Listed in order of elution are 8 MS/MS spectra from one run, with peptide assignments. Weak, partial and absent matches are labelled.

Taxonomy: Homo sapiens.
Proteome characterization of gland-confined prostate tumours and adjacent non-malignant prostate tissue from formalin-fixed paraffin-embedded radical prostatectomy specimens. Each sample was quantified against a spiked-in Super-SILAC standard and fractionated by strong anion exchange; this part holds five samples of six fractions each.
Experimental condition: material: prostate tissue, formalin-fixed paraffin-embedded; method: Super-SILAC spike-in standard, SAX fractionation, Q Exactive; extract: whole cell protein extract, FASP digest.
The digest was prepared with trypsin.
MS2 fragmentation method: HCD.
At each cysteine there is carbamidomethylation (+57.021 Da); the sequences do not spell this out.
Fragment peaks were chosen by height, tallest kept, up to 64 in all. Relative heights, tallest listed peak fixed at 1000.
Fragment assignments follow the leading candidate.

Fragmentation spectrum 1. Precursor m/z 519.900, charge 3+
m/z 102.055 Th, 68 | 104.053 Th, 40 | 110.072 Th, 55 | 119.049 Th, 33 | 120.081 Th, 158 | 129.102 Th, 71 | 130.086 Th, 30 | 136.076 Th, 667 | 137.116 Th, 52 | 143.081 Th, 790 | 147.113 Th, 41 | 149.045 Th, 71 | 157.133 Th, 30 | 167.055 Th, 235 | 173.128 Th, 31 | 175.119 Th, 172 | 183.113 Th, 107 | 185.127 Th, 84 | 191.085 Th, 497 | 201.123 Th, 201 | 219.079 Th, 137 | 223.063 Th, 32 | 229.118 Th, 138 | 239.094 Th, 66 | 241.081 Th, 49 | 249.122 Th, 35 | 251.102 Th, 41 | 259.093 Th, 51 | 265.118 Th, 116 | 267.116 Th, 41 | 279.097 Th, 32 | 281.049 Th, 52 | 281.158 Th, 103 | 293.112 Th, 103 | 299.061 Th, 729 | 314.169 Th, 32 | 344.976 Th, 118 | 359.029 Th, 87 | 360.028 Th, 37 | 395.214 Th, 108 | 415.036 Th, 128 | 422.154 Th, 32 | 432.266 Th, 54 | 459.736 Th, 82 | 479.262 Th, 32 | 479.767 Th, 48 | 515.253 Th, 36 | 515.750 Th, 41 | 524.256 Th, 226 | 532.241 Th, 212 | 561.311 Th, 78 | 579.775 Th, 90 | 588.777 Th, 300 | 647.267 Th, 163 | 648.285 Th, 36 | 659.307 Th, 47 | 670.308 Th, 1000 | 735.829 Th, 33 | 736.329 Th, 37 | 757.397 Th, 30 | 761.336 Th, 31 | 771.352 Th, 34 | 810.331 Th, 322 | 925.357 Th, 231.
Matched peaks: immonium E (102.055); immonium M (104.053); immonium Y (136.076); y_1 (175.119); a_2 (191.085); IN[Deamidated]-CO internal (201.123); b_2 (219.079); IN[Deamidated] internal (229.118); EE-H2O internal (241.081); EE internal (259.093); YE-CO internal (265.118); y_4(2+) (281.158); YE internal (293.112); y_6(2+) (395.214); YEE internal (422.154); y_3 (432.266); y_7(2+) (459.736); y_8-H2O(2+) (515.253); y_8-H2O(2+) iso1 (515.750); y_8(2+) (524.256); y_4 (561.311); y_9-H2O(2+) (579.775); y_9(2+) (588.777); y_5-NH3 (659.307); y_10(2+) (670.308); y_11(2+) (735.829); y_11(2+) iso1 (736.329)
Suggested sequence: SMYEEEIN[Deamidated]ETRR
Certainty: 99%
Monoisotopic mass: 1556.6777 Da
Observed mass: 1556.678 Da
Residues the ladder does not order: I7-N8, T10-R11

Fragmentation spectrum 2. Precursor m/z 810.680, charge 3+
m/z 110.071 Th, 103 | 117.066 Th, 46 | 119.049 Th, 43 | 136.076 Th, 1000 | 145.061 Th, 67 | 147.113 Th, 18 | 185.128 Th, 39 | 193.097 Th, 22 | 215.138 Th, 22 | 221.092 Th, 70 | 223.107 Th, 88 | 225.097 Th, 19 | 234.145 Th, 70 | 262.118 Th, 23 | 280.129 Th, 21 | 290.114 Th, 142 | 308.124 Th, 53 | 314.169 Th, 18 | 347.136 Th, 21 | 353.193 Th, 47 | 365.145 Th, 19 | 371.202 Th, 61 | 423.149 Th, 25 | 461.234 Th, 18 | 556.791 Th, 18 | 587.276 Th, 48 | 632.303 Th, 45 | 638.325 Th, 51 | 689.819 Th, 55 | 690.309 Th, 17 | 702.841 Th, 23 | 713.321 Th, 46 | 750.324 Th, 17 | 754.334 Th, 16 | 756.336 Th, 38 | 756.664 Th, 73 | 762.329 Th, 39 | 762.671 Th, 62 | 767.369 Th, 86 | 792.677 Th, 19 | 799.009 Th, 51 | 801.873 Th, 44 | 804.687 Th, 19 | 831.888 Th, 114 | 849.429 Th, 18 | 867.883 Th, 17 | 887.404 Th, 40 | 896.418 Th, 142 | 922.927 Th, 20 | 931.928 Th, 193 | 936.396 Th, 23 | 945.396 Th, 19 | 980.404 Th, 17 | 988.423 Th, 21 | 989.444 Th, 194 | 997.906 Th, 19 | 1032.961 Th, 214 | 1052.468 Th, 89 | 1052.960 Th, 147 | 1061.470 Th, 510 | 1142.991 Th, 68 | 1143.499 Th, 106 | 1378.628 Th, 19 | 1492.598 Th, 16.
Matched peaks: immonium H (110.071); a_2 (117.066); immonium Y (136.076); b_2 (145.061); y_1 (147.113); YG-CO internal (193.097); YG internal (221.092); HS internal (225.097); y_2 (234.145); a_3 (280.129); b_3-H2O (290.114); b_3 (308.124); b_4-H2O (347.136); y_3-H2O (353.193); b_4 (365.145); y_3 (371.202); YGSD internal (423.149); y_9(2+) (556.791); y_5 (587.276); y_10(2+) (638.325); y_11(2+) (702.841); y_12(2+) (767.369); p-NH3(3+) (804.687); y_13(2+) (831.888); y_14-H2O(2+) (887.404); y_14(2+) (896.418); y_15-H2O(2+) (922.927); y_15(2+) (931.928); y_16(2+) (989.444); y_17(2+) (1032.961); y_18-H2O(2+) (1052.468); y_18-NH3(2+) (1052.960); y_18(2+) (1061.470); y_19(2+) (1142.991); y_19(2+) iso1 (1143.499)
Suggested sequence: GSYGSDAEEEEYRQQLSEHSK at M+1
Certainty: 90%
Monoisotopic mass: 2428.0415 Da
Observed mass: 2429.018 Da (M+1 peak)
Residues the ladder does not order: G1-S2, R13-L16, S17-E18

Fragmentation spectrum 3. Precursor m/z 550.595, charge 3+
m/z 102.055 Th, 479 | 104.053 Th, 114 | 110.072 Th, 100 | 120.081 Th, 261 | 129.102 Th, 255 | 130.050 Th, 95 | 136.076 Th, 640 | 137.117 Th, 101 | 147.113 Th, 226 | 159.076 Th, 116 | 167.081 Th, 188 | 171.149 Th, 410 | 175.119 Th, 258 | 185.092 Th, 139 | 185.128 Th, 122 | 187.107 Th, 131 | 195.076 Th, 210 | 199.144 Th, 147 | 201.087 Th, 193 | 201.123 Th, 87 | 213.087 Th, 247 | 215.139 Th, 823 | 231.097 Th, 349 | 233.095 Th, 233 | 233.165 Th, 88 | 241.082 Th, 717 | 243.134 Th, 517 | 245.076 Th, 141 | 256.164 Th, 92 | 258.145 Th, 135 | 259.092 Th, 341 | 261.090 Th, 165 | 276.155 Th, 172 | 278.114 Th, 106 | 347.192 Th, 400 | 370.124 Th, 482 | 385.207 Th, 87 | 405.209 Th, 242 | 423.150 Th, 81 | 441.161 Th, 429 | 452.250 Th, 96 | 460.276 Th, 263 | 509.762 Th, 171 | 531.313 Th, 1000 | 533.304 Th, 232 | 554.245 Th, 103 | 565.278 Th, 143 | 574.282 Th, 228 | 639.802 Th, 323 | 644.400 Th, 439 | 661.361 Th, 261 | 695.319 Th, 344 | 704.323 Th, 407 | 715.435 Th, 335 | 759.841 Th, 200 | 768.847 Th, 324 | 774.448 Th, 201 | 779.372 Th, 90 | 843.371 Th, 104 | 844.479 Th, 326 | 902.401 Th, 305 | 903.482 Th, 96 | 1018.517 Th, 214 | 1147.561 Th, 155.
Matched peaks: immonium E (102.055); immonium M (104.053); y_1 (175.119); a_2 (215.139); b_2 (243.134); y_3 (405.209); y_7(2+) (452.250); y_8(2+) (509.762); y_4 (533.304); y_9-H2O(2+) (565.278); y_9(2+) (574.282); y_10(2+) (639.802); y_5 (661.361); y_11-H2O(2+) (695.319); y_11(2+) (704.323); y_12-H2O(2+) (759.841); y_12(2+) (768.847); y_6 (774.448); y_7 (903.482); y_8 (1018.517); y_9 (1147.561)
Suggested sequence: IEEMEDELQKTER
Certainty: 99%
Monoisotopic mass: 1648.7614 Da
Observed mass: 1648.763 Da
Residues the ladder does not order: T11-E12

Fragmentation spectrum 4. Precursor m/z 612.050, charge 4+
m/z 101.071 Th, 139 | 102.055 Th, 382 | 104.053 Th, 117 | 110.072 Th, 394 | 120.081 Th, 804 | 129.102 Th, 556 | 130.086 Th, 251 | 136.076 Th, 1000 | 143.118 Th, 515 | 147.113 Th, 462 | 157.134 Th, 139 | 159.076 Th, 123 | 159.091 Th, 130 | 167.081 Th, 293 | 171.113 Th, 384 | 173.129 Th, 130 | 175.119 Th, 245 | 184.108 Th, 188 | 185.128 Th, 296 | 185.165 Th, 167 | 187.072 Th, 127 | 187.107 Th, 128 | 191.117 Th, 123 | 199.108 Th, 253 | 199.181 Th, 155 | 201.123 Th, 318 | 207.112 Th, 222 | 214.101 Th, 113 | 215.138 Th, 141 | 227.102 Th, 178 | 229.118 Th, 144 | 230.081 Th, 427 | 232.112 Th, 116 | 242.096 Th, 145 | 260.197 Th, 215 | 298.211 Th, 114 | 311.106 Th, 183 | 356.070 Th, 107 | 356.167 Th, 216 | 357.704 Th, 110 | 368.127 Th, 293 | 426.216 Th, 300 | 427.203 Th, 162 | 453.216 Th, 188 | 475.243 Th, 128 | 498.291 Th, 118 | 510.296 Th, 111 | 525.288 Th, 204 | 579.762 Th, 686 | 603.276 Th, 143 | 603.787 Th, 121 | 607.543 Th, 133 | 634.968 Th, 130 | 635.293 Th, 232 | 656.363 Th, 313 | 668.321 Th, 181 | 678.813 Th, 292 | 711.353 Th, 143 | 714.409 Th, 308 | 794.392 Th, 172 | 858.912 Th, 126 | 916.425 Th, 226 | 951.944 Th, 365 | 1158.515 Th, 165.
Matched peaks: a_1 (101.071); immonium E (102.055); immonium M (104.053); immonium H (110.072); y_1-H2O (129.102); y_1-NH3 (130.086); y_1 (147.113); a_2 (232.112); b_2-H2O (242.096); y_2 (260.197); b_3-NH3 (356.167); y_6(2+) (357.704); b_4-H2O (426.216); b_4-NH3 (427.203); b_5-H2O (525.288); p-H2O(4+) (607.543); y_16(3+) (634.968); b_7-H2O (711.353); y_6 (714.409); y_13(2+) (794.392); y_14(2+) (858.912); y_15(2+) (916.425); y_16(2+) (951.944)
Suggested sequence: QMIAVADEN[Deamidated]QNHHLEPEEVLK
Certainty: 35%
Next best: QMIAVADENQN[Deamidated]HHLEPEEVLK, probability 35%; QMIAVADENQ[Deamidated]NHHLEPEEVLK, probability 20%
The site of the modification is ambiguous.
Observed mass: 2444.171 Da

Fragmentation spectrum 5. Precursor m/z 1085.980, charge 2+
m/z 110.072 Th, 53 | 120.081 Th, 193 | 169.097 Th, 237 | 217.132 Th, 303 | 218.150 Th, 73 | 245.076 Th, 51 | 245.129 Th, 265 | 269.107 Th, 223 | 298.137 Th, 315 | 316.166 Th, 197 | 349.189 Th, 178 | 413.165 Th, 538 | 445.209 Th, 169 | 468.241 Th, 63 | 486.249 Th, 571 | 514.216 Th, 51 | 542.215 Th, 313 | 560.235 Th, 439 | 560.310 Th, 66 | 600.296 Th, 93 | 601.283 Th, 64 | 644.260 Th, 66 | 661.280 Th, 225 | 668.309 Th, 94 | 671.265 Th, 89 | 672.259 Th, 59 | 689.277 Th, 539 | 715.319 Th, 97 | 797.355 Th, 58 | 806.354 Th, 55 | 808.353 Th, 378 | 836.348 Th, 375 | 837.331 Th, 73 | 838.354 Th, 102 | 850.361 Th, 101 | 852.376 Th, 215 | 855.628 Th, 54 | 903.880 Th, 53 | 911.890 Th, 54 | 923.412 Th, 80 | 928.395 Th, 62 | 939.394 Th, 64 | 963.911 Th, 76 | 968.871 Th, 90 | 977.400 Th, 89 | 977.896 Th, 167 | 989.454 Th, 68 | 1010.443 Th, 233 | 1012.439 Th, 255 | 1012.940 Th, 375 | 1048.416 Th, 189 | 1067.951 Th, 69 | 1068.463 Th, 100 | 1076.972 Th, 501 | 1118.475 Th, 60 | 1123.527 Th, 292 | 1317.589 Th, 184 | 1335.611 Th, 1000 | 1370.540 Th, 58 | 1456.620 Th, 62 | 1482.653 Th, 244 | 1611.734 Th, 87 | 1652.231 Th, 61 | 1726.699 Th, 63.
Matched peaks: immonium H (110.072); immonium F (120.081); PA internal (169.097); a_2 (217.132); y_2 (218.150); ED internal (245.076); b_2 (245.129); HM internal (269.107); PAE internal (298.137); b_3 (316.166); y_3 (349.189); PAED internal (413.165); b_4 (445.209); y_4-H2O (468.241); y_4 (486.249); b_5-H2O (542.215); b_5 (560.235); y_5 (601.283); a_6 (661.280); y_12(2+) (668.309); b_6-H2O (671.265); b_6 (689.277); y_6 (715.319); y_14-H2O(2+) (797.355); y_14(2+) (806.354); a_7 (808.353); b_7 (836.348); y_7 (852.376); b_16(2+) (911.890); y_8 (923.412); y_16(2+) (928.395); y_17(2+) (963.911); b_17(2+) (977.400); b_17(2+) iso1 (977.896); y_9 (1010.443); y_18(2+) (1012.439); b_18(2+) (1012.940); b_9 (1048.416); p-H2O(2+) (1076.972); y_10 (1123.527); y_12-H2O (1317.589); y_12 (1335.611); b_13 (1456.620); y_13 (1482.653); y_14 (1611.734)
Suggested sequence: FPAEDEFPDLSAHNN[Deamidated]HMAK
Certainty: 70%
Next best: FPAEDEFPDLSAHN[Deamidated]NHMAK, probability 30%
The site of the modification is ambiguous.
Observed mass: 2169.945 Da

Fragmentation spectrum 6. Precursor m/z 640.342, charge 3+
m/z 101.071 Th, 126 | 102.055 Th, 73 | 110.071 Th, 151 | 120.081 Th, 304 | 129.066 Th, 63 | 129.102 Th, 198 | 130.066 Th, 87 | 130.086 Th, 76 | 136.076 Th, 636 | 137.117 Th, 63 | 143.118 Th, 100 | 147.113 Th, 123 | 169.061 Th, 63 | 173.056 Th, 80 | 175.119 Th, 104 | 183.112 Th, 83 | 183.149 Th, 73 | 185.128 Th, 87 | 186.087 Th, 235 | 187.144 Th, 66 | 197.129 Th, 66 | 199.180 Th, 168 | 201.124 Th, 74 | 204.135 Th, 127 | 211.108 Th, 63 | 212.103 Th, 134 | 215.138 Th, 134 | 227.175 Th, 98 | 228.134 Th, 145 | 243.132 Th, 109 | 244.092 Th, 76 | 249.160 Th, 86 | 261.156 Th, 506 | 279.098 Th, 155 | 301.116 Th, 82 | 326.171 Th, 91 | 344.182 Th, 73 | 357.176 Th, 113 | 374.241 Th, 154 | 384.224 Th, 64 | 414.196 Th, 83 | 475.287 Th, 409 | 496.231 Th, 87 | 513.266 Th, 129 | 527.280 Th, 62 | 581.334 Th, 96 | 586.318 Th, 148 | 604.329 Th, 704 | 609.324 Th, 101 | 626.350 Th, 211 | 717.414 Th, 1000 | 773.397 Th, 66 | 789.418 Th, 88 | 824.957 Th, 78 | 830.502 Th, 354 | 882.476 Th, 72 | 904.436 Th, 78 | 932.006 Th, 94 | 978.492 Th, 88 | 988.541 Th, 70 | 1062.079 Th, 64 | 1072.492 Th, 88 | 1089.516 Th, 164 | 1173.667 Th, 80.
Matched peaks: immonium Q (101.071); immonium E (102.055); a_2 (129.102); y_1-NH3 (130.086); immonium Y (136.076); y_1 (147.113); N[Deamidated]G internal (173.056); GQ internal (186.087); TI-CO internal (187.144); TI-H2O internal (197.129); IL-CO internal (199.180); y_2 (204.135); TI internal (215.138); IL internal (227.175); LN internal (228.134); EL internal (243.132); NE internal (244.092); y_3 (261.156); YN[Deamidated] internal (279.098); N[Deamidated]GQ internal (301.116); LET-H2O internal (326.171); LET internal (344.182); LNE internal (357.176); y_4 (374.241); b_4 (384.224); GLNE internal (414.196); y_5 (475.287); b_5 (513.266); y_6-H2O (586.318); y_6 (604.329); b_6-NH3 (609.324); b_6 (626.350); y_7 (717.414); b_7 (789.418); y_8 (830.502); b_8 (904.436); b_10-NH3 (1072.492); b_10 (1089.516)
Suggested sequence: VGLNELYN[Deamidated]GQILETIGGK
Certainty: 98%
Monoisotopic mass: 1918.0048 Da
Observed mass: 1918.004 Da
Residues the ladder does not order: V1-N4, G9-Q10

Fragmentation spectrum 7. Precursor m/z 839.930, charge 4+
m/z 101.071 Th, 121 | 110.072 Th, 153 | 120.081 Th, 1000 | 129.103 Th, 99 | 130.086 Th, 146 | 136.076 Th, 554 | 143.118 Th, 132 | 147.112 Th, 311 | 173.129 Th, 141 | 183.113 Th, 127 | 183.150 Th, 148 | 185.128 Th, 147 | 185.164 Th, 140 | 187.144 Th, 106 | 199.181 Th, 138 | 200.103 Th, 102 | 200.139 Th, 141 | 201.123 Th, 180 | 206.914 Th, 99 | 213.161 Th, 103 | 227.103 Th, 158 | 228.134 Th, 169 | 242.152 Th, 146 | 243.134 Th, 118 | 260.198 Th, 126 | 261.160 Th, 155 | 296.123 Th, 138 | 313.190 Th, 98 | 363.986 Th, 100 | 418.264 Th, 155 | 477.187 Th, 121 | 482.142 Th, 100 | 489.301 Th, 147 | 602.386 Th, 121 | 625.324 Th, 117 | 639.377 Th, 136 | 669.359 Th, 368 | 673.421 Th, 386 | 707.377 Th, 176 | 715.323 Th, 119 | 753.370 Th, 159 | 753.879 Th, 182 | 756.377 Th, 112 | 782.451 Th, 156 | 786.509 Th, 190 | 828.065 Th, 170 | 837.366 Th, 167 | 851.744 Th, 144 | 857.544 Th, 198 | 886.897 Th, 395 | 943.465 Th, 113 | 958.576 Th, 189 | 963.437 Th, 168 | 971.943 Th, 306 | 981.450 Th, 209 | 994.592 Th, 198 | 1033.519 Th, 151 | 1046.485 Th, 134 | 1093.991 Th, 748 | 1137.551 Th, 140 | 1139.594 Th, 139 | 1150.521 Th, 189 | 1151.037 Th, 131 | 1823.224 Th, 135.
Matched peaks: immonium H (110.072); immonium F (120.081); y_1-H2O (129.103); y_1-NH3 (130.086); y_1 (147.112); AL internal (185.128); IV-CO internal (185.164); y_4-NH3(2+) (201.123); IV internal (213.161); PE internal (227.103); EI internal (243.134); y_2 (260.198); y_4 (418.264); y_5 (489.301); y_6 (602.386); y_7 (673.421); y_8 (786.509); b_15(2+) (837.366); y_9 (857.544); b_16(2+) (886.897); b_18-H2O(2+) (971.943); b_20(2+) (1093.991); b_21(2+) (1150.521)
Suggested sequence: N[Deamidated]FTGRNDANPETHAFVTSPEIVTALAIAGTLK
Certainty: 45%
Next best: NFTGRNDAN[Deamidated]PETHAFVTSPEIVTALAIAGTLK, probability 25%; NFTGRN[Deamidated]DANPETHAFVTSPEIVTALAIAGTLK, probability 15%
The site of the modification is ambiguous.
Observed mass: 3355.691 Da

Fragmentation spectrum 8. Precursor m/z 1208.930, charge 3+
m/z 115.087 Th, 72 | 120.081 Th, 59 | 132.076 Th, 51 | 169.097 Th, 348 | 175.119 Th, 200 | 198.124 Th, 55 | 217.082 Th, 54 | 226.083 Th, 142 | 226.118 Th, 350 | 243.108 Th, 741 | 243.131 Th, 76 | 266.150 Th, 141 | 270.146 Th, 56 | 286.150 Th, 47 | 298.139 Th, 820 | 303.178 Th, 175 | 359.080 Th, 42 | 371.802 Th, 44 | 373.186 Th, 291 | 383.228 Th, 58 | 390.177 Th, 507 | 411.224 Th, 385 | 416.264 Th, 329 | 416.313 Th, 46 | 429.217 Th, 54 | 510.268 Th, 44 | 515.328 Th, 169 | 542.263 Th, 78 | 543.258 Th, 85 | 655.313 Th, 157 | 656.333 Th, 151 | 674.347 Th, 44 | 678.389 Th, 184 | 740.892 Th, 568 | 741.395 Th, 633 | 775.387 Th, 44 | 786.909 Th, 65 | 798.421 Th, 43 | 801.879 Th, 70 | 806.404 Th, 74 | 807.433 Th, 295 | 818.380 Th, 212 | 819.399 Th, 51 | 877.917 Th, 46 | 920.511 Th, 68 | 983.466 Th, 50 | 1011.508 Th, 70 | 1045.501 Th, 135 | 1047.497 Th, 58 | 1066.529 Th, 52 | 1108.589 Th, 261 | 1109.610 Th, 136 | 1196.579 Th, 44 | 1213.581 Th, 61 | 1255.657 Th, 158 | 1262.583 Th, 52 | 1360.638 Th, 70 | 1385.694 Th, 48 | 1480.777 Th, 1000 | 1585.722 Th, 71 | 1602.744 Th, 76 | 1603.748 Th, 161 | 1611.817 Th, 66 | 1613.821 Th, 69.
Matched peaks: immonium F (120.081); PA internal (169.097); y_1 (175.119); QP-CO internal (198.124); SE internal (217.082); b_2-NH3 (226.083); QP internal (226.118); b_2 (243.108); EL internal (243.131); PPA internal (266.150); y_2-NH3 (286.150); PAE internal (298.139); y_2 (303.178); QFP internal (373.186); b_3 (390.177); PAEL internal (411.224); y_3 (416.264); y_4 (515.328); PAELM internal (542.263); PPAYGG internal (543.258); b_6 (655.313); PQFSTI internal (674.347); y_5 (678.389); y_12(2+) (740.892); y_12(2+) iso1 (741.395); y_13(2+) (806.404); y_6 (807.433); b_7 (818.380); y_7 (920.511); y_17(2+) (1011.508); b_10 (1045.501); y_18-H2O(2+) (1066.529); y_9 (1108.589); y_10 (1255.657); b_13 (1360.638); y_12 (1480.777); b_15-NH3 (1585.722); b_15 (1602.744); b_15 iso1 (1603.748); y_13 (1611.817)
Suggested sequence: NQFPPAYGGISEVNQPAELMPQFSTIEYVIQR at M+1
Certainty: 85%
Monoisotopic mass: 3622.7766 Da
Observed mass: 3623.768 Da (M+1 peak)
Residues the ladder does not order: N1-Q2, P4-A6, G8-I10, S11-V13, N14-Q15, P16-L19, P21-Q22, S24-T25